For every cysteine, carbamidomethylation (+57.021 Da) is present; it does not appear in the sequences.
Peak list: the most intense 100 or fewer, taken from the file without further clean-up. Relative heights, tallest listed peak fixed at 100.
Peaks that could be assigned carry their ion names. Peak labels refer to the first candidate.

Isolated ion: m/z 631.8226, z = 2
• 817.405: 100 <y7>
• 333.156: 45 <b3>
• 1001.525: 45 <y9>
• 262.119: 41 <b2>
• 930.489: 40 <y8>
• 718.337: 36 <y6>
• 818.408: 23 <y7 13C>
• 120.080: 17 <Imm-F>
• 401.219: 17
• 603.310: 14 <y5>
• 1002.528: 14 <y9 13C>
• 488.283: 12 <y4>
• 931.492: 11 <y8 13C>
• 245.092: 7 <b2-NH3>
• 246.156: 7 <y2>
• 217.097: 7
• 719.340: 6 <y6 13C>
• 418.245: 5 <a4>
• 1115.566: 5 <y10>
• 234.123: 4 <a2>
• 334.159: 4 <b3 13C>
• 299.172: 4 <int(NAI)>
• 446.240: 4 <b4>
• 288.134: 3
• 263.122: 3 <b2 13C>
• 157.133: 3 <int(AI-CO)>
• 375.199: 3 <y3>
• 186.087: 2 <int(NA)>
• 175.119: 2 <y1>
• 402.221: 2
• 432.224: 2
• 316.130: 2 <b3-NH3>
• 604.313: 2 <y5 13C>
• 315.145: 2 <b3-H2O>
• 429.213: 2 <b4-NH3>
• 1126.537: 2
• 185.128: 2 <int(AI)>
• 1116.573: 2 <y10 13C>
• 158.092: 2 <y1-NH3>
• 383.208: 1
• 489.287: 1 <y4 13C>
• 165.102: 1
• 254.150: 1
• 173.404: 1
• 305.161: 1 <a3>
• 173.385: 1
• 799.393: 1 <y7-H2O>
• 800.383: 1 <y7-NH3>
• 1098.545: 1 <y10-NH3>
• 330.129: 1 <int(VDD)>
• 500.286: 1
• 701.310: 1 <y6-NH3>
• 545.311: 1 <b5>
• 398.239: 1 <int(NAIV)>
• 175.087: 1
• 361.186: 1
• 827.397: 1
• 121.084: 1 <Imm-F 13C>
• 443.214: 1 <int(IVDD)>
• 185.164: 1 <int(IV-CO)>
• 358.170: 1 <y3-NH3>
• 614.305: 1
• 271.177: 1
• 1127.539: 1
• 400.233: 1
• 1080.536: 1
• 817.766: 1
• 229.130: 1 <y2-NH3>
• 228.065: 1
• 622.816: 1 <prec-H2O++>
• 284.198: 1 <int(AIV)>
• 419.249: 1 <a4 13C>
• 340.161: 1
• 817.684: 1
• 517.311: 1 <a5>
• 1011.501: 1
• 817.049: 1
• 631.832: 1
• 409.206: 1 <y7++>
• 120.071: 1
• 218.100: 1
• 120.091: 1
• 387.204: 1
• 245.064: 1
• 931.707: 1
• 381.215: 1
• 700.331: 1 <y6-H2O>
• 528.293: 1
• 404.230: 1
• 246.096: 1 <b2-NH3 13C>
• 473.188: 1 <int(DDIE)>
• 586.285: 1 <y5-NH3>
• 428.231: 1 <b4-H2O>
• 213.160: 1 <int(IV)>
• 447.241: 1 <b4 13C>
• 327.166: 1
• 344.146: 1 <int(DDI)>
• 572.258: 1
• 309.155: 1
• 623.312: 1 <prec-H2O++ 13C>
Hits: {"FNAIVDDIEAR": "99%"}
PTMs: none
Calculated mass: 1261.6303 Da
From protein: Protein translocase subunit SecA (secA, A0A0D8FVV7)
Protein positions: 416-426
Taxon: Ferrimicrobium acidiphilum
Precursor neutral mass: 1261.631 Da
Order taken from the database: none

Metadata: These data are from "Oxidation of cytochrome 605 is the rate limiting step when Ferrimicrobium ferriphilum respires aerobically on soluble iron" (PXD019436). Sample source (organism): Ferrimicrobium acidiphilum DSM 19497. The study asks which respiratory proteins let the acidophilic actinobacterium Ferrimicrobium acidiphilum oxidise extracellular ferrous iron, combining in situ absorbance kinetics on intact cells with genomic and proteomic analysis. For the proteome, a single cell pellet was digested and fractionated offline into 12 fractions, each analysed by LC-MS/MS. The sample: run type: fraction series; strain: DSM 19497; material: cells; fraction: basic reverse phase fraction 06. Protein cleavage by trypsin. Acquired on Orbitrap Fusion with HCD.